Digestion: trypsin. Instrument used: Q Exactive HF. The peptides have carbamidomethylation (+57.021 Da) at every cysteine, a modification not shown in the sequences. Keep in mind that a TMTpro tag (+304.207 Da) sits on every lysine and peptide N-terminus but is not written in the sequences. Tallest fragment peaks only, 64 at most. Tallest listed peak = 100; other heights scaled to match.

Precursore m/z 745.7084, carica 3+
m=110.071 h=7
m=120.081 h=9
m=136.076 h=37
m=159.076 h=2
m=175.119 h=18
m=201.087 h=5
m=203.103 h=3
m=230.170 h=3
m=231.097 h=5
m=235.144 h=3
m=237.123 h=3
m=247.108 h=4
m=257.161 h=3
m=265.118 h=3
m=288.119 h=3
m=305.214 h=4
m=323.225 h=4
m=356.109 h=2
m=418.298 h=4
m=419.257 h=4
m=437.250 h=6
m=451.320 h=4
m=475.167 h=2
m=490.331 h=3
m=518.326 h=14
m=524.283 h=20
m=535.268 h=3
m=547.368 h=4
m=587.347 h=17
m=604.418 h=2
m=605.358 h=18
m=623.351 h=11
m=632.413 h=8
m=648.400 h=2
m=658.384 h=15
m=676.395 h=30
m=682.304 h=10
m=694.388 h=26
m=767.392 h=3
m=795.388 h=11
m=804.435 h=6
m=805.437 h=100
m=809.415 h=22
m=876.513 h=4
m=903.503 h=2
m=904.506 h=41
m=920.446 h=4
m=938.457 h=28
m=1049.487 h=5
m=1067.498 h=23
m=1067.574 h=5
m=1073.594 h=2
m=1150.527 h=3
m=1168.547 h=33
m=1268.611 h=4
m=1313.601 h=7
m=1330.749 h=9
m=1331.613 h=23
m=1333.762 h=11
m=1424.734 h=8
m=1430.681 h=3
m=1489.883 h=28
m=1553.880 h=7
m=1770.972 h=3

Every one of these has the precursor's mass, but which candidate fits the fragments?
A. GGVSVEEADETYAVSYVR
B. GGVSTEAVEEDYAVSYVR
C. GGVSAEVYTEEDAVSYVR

C: GGVSAEVYTEEDAVSYVR.

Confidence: 99%
Peak assignments:
- b6, 805.437
- b7, 904.506
- immonium Y, 136.076
- y10, 1168.547
- b5, 676.395
- y8, 938.457
- y6, 694.388
- y9, 1067.498
- y11, 1331.613
- y7, 809.415
- y4, 524.283
- y1, 175.119
- b4, 605.358
- b4-H2O, 587.347
- b5-H2O, 658.384
- b3, 518.326
- y5, 623.351
- y11-H2O, 1313.601
- y3, 437.250
- b8, 1067.574
- TE internal, 231.097
- y9-H2O, 1049.487
- AE internal, 201.087
- b2, 419.257
- YT-H2O internal, 247.108
- a7, 876.513
- y8-H2O, 920.446
- cleaved tag, 305.214
- TE-CO internal, 203.103
- a3, 490.331
- y12, 1430.681
- y2-NH3, 257.161
- YT-CO internal, 237.123
- SAE internal, 288.119
- YT internal, 265.118
- y10-H2O, 1150.527
- a5, 648.400
- SA internal, 159.076
- TEED internal, 475.167